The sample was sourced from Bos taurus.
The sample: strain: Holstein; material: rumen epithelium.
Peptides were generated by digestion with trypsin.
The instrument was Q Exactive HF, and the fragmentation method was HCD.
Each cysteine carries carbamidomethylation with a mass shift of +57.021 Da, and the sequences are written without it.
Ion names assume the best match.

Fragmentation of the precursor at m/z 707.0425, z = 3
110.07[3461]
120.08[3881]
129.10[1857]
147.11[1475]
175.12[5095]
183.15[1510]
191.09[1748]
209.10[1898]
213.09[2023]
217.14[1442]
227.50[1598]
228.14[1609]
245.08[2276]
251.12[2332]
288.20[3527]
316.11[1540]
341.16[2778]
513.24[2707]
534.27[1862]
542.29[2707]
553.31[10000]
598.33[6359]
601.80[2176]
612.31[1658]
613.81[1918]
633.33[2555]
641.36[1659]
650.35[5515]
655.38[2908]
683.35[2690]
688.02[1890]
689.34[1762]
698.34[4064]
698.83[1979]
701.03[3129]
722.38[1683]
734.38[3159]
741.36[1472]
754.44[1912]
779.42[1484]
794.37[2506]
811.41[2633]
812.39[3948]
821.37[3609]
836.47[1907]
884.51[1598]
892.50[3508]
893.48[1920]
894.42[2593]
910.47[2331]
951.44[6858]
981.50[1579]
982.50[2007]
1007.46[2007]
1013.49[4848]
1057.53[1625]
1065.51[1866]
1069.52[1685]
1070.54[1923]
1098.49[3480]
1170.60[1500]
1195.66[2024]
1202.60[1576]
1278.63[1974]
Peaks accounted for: 341.16 -> y(3) +HAN; 513.24 -> y(5) +TA; 612.31 -> y(6) +V; 683.35 -> y(7) +A; 811.41 -> y(8) +Q; 910.47 -> y(9) +V; 981.50 -> y(10) +A; 542.29 -> b(5); 655.38 -> b(6) +I; 754.44 -> b(7) +V; 794.37 -> y(8)-NH3; 701.03 -> precursor-H2O^3+; 110.07 -> H immonium
Interpretation: ITQQAIVAQNAAVQAVTAHAN
How sure: 99%
Competing matches: none
Mods: none; Molecular formula: C90H151N29O30; Calculated monoisotopic mass: 2118.1182 Da; Precursor error: -5.9 ppm; Explained intensity: 20%; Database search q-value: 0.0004; Species: Bos taurus